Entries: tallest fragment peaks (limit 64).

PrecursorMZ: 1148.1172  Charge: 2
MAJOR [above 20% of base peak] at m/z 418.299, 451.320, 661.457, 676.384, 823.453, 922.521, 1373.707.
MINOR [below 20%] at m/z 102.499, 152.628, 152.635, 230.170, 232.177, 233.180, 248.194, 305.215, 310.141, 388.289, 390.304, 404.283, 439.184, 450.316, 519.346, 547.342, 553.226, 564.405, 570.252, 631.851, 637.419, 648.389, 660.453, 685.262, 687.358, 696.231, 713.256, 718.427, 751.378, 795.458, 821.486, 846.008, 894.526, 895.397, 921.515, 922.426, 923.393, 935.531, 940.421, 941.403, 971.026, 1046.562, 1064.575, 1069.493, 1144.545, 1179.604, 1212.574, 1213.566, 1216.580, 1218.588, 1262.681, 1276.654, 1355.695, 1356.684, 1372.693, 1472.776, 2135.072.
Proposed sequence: [TMTpro]-IEEFVPPDENC[Carbamidomethyl]PLK[TMTpro]
Probability: 99%
Formula: C91[13C]14H165N19[15N]4O31S
Calculated mass: 2294.2114 Da
Precursor error: +3.7 ppm
Share of listed intensity explained: 82%
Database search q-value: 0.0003
Protein: ATP-dependent DNA helicase Q5 (RECQL5, O94762)
Organism: Homo sapiens
Measured neutral mass: 2294.220 Da
Peak annotations: {"451.32": "y1", "564.41": "y2", "661.46": "y3", "821.49": "y4", "935.53": "y5", "1064.58": "y6", "1179.60": "y7", "1276.65": "y8", "1373.71": "y9", "687.36": "y9++", "1472.78": "y10", "418.30": "b1", "547.34": "b2", "676.38": "b3", "823.45": "b4", "922.52": "b5", "1046.56": "y6-H2O", "1355.70": "y9-H2O", "1356.68": "y9-NH3", "390.30": "a1", "519.35": "a2", "648.39": "a3", "795.46": "a4", "894.53": "a5", "310.14": "PPD internal", "439.18": "PPDE internal", "553.23": "PPDEN internal", "713.26": "PPDENC[Carbamidomethyl] internal", "305.22": "intact tag"}

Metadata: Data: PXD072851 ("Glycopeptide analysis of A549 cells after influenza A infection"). Cells lysed in strong lysis buffer, trypsin digestion, TMT labelling, glycopeptide enrichment with phenylboronic acid beads (glyco proteome), off-line pre-fractionation, nano-LC-MS/MS on Orbitrap (Q Exactive Plus / Exploris 480). Experimental condition: organism: Homo sapiens; influenza A virus; strain: A549; material: cells; fraction: F14. Digestion was done with trypsin. Tandem mass spectra were obtained by HCD.